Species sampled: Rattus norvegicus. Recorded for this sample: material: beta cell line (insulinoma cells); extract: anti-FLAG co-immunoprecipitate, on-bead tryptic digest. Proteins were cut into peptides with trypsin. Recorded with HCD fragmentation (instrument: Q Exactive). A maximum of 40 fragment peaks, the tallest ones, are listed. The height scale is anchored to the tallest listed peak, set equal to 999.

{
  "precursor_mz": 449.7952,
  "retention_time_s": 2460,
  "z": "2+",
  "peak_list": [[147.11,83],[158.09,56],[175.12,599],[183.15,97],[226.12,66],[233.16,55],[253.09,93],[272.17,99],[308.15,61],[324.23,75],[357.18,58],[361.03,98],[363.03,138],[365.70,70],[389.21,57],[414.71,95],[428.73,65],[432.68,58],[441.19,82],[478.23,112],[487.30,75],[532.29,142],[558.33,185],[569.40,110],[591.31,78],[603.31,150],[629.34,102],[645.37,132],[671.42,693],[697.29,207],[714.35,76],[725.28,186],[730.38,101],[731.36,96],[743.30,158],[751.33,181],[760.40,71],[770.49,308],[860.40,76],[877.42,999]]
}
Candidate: KVLAIQAR (50%); alternatively KVLALQAR (50%)
These differ only by I and L, which have the same mass.
Precursor neutral mass: 897.576 Da
Explained peaks under the best match:
158.09  y1-NH3
175.12  y1
324.23  b3-NH3
357.18  y3-NH3
487.30  y4
558.33  y5
671.42  y6
770.49  y7